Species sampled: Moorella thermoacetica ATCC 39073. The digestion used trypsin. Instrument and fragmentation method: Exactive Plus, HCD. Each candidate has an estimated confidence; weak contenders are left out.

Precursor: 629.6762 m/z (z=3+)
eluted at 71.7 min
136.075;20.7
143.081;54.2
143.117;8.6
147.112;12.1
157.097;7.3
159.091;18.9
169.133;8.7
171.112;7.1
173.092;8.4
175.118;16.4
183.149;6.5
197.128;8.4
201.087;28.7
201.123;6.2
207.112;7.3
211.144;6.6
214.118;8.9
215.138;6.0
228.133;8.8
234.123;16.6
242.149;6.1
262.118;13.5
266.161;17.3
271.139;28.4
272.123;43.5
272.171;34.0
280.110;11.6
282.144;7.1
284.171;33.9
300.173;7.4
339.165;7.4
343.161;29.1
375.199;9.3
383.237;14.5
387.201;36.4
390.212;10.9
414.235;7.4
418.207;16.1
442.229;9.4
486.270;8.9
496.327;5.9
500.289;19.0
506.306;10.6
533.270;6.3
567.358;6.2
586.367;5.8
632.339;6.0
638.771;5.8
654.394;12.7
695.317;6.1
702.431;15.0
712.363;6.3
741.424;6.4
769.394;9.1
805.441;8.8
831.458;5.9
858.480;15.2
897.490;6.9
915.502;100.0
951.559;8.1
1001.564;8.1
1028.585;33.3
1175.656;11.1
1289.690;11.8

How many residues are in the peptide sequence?
Peptide length = 19 residues.

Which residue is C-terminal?
K, lysine.

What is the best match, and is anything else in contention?
AAEAVGVNFIGGFSALVHK
Conf.: very high, 99%
Alternatives: none in contention

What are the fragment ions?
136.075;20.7 [n/a]
143.081;54.2 [b_2]
143.117;8.6 [internal AV-28]
147.112;12.1 [y_1]
157.097;7.3 [internal VG]
159.091;18.9 [n/a]
169.133;8.7 [n/a]
171.112;7.1 [internal AV]
173.092;8.4 [internal AE-28]
175.118;16.4 [n/a]
183.149;6.5 [n/a]
197.128;8.4 [n/a]
201.087;28.7 [internal AE]
201.123;6.2 [n/a]
207.112;7.3 [n/a]
211.144;6.6 [n/a]
214.118;8.9 [internal VN]
215.138;6.0 [n/a]
228.133;8.8 [internal AVG]
234.123;16.6 [internal NF-28]
242.149;6.1 [n/a]
262.118;13.5 [internal NF]
266.161;17.3 [y_2-18]
271.139;28.4 [internal GVN]
272.123;43.5 [b_3]
272.171;34.0 [n/a]
280.110;11.6 [n/a]
282.144;7.1 [n/a]
284.171;33.9 [y_2]
300.173;7.4 [n/a]
339.165;7.4 [n/a]
343.161;29.1 [b_4]
375.199;9.3 [internal NFI]
383.237;14.5 [y_3]
387.201;36.4 [n/a]
390.212;10.9 [n/a]
414.235;7.4 [a_5]
418.207;16.1 [internal GVNF]
442.229;9.4 [b_5]
486.270;8.9 [n/a]
496.327;5.9 [y_4]
500.289;19.0 [n/a]
506.306;10.6 [n/a]
533.270;6.3 [n/a]
567.358;6.2 [y_5]
586.367;5.8 [n/a]
632.339;6.0 [n/a]
638.771;5.8 [n/a]
654.394;12.7 [y_6]
695.317;6.1 [n/a]
702.431;15.0 [n/a]
712.363;6.3 [b_8]
741.424;6.4 [n/a]
769.394;9.1 [n/a]
805.441;8.8 [n/a]
831.458;5.9 [n/a]
858.480;15.2 [y_8]
897.490;6.9 [y_9-18]
915.502;100.0 [y_9]
951.559;8.1 [n/a]
1001.564;8.1 [n/a]
1028.585;33.3 [y_10]
1175.656;11.1 [y_11]
1289.690;11.8 [y_12]